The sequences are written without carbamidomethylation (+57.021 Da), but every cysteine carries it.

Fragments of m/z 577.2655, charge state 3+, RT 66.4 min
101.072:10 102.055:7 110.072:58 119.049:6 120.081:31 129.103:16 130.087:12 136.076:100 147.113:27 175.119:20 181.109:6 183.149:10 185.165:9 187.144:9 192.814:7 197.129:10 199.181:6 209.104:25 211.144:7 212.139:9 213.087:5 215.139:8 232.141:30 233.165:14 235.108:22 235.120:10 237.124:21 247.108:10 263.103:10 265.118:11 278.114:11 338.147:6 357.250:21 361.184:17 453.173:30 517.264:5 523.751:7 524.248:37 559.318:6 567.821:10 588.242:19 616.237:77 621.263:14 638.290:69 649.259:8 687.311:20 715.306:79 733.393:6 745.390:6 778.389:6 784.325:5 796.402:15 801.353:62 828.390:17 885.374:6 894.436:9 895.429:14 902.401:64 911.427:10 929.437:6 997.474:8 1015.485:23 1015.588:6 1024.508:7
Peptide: HAQ(+0.98)DYVLTYNYEGR, high, 99%
Modifications: deamidation on Q3 | Error: +0.2 ppm | Share of listed intensity explained: 73% | Stretches of unproven order: H1-A2
Peaks accounted for: 102.055 Imm-E, 110.072 Imm-H, 136.076 Imm-Y, 175.119 y1, 181.109 a2, 187.144 int(LT-CO), 197.129 int(LT-H2O), 209.104 b2, 215.139 int(LT), 232.141 y2, 237.124 int(TY-CO), 247.108 int(TY-H2O), 265.118 int(TY), 278.114 int(YN), 338.147 b3, 361.184 y3, 453.173 b4, 524.248 y4, 588.242 a5, 616.237 b5, 621.263 y5-NH3, 638.290 y5, 687.311 a6, 715.306 b6, 784.325 y6-NH3, 801.353 y6, 828.390 b7, 885.374 y7-NH3, 902.401 y7, 911.427 b8-H2O, 929.437 b8, 997.474 y8-H2O, 1015.485 y8

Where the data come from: This sample is of Homo sapiens origin. The enzyme used for digestion was trypsin. Note that fragmentation was by HCD.